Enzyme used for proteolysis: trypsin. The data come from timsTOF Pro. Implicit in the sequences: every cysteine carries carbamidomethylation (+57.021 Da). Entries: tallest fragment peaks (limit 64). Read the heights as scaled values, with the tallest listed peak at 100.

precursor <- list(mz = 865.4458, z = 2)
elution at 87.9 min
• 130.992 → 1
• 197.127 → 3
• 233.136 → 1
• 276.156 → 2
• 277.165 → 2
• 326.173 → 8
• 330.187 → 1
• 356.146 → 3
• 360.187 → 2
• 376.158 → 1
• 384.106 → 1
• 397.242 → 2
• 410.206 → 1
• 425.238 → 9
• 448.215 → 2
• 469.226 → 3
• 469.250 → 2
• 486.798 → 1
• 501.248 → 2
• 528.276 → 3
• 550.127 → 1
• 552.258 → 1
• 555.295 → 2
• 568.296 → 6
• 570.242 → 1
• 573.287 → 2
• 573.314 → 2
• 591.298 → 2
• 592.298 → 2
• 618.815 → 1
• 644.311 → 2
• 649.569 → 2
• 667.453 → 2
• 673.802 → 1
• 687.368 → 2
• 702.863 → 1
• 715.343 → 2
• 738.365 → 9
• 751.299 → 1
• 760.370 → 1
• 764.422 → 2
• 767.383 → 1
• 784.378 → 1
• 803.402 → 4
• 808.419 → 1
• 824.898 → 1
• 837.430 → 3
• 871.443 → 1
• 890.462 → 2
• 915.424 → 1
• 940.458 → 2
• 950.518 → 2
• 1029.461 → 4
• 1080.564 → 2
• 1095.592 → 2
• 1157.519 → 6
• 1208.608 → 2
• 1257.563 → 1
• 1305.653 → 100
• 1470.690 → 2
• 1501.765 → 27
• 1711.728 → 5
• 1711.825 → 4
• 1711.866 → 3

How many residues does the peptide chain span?
Length: 15 residues.

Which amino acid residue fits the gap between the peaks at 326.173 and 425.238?
The observed gap, 99.065, agrees with the residue mass of valine (V), 99.068.

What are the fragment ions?
276.16: y2 +EK; 591.30: y5 +TVD; 738.37: y6 +F; 837.43: y7 +V; 950.52: y8 +L; 1208.61: y10 +EE; 1305.65: y11 +P; 702.86: y12²⁺ +V; 1501.77: y13 +P; 326.17: b3 +DIP; 425.24: b4 +V; 573.29: y5-H2O; 397.24: a4; 197.13: internal PV; 356.15: internal PEE; 469.23: internal PEEL; 568.30: internal PEELV

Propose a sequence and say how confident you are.
DIPVPEELVFTVDEK
Assignment confidence: very high, 99%